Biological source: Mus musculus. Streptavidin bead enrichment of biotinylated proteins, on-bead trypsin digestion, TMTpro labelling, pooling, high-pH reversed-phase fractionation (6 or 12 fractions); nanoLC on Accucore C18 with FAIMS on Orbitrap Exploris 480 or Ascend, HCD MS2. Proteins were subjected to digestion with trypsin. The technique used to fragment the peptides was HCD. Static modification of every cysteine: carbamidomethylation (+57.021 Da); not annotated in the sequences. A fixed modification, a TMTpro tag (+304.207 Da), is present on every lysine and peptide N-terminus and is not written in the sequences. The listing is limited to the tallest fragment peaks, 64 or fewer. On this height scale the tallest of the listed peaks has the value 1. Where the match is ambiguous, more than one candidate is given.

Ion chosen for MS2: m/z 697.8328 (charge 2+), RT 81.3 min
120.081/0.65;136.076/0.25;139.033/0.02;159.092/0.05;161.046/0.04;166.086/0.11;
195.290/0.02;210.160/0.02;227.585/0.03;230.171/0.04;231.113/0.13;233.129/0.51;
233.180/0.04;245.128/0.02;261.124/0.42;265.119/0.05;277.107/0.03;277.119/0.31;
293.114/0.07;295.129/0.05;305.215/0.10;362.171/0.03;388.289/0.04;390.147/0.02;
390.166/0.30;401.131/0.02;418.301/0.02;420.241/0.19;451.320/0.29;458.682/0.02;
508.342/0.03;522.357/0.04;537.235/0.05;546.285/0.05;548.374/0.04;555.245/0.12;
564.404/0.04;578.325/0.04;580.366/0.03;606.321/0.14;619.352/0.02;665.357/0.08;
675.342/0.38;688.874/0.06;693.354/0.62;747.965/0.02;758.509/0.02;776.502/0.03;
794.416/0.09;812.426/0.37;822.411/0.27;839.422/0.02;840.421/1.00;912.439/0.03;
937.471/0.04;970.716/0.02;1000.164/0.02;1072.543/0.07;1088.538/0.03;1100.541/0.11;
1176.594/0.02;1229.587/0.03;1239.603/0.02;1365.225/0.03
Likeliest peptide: DWSFPYEF [almost certain, 99%]
Modified residues: only the fixed ones; Chemical formula: C63[13C]7H88N10[15N]2O18; Calculated mass: 1393.6515 Da; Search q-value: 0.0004; From protein: Atlastin-1 (Atl1, Q8BH66); Protein positions: 218-225; Precursor neutral mass: 1393.651 Da; Termini: one end was not made by the enzyme
Explained peaks: imm(F) at 120.08 | imm(Y) at 136.08 | imm(W) at 159.09 | y1 at 166.09 | int PY-CO at 233.13 | int FP at 245.13 | int PY at 261.12 | int YE-CO at 265.12 | y2-H2O at 277.12 | int YE at 293.11 | y2 at 295.13 | cleaved tag at 305.22 | int PYE at 390.17 | b1 at 420.24 | y4-H2O at 537.24 | y4 at 555.25 | a2 at 578.33 | b2 at 606.32 | a3 at 665.36 | b3-H2O at 675.34 | b3 at 693.35 | a4 at 812.43 | b4-H2O at 822.41 | b4 at 840.42 | b5 at 937.47 | a6 at 1072.54 | b6 at 1100.54 | b7 at 1229.59